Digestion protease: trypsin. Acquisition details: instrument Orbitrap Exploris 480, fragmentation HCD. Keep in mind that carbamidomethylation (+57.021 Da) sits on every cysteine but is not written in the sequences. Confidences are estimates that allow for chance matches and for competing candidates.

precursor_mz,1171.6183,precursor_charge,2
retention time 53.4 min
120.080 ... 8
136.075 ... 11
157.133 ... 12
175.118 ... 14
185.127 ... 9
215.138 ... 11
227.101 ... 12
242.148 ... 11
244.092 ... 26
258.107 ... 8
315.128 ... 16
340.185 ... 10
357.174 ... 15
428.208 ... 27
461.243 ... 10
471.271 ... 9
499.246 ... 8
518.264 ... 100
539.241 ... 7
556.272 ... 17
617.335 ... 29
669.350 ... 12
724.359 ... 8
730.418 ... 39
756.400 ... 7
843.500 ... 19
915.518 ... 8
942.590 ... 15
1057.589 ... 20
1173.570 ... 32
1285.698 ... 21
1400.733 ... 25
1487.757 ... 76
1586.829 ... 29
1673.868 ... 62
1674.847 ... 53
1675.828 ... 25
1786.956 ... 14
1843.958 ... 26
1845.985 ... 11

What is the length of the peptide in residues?
Length: 23 residues.

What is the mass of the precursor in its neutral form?
Multiplying (m/z − 1.00728) by 2 gives a neutral mass of 2341.222 Da.

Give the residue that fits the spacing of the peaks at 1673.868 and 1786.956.
Subtraction gives 113.088, which matches the residue mass of leucine or isoleucine (L/I) (113.084).

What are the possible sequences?
  ALQDAGLSVSDIDDVILVGGQTR (99%)

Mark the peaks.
{"y5": 518.264, "y14": 1487.757, "y16": 1673.868, "y7": 730.418, "y6": 617.335, "y15": 1586.829, "b4": 428.208, "internal QD": 244.092, "y18": 1843.958, "y13": 1400.733, "y12": 1285.698, "y10": 1057.589, "y8": 843.500, "b6": 556.272, "internal QDA": 315.128, "internal LQD": 357.174, "y1": 175.118, "y17": 1786.956, "b7": 669.350, "a2": 157.133, "internal LQ": 242.148, "y4": 461.243, "b2": 185.127, "b5": 499.246, "b6-NH3": 539.241, "b8": 756.400}

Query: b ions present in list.
b2, b4, b5, b6, b7 and b8.

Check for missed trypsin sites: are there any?
No missed cleavages.

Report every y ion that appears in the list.
y1, y4, y5, y6, y7, y8, y10, y12, y13, y14, y15, y16, y17 and y18.